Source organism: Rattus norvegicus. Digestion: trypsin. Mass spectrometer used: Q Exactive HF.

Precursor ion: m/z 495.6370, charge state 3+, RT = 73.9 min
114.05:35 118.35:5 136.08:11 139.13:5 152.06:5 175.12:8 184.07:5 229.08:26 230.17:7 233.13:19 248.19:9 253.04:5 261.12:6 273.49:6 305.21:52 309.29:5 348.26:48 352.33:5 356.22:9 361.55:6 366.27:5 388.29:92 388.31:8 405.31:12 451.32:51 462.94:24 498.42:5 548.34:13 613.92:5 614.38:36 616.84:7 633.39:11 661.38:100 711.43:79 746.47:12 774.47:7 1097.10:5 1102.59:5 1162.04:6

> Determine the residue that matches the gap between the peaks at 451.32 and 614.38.
A difference of 163.06 is observed; it matches tyrosine (Y), residue mass 163.06.

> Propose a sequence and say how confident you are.
[+42.0106]-ADK[+304.2071]LPYK[+304.2071]
P(correct): 0.99

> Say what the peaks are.
- 451.32: y1
- 614.38: y2
- 711.43: y3
- 356.22: y3++
- 114.05: b1
- 229.08: b2
- 661.38: b3
- 774.47: b4
- 633.39: a3
- 746.47: a4
- 233.13: internal PY-CO
- 261.12: internal PY
- 548.34: internal DK[+304.2071]
- 136.08: imm Y
- 305.21: cleaved tag

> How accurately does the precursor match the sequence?
The deviation from the calculated m/z of 495.6371 is -0.3 ppm.

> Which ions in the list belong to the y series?
y1, y2 and y3.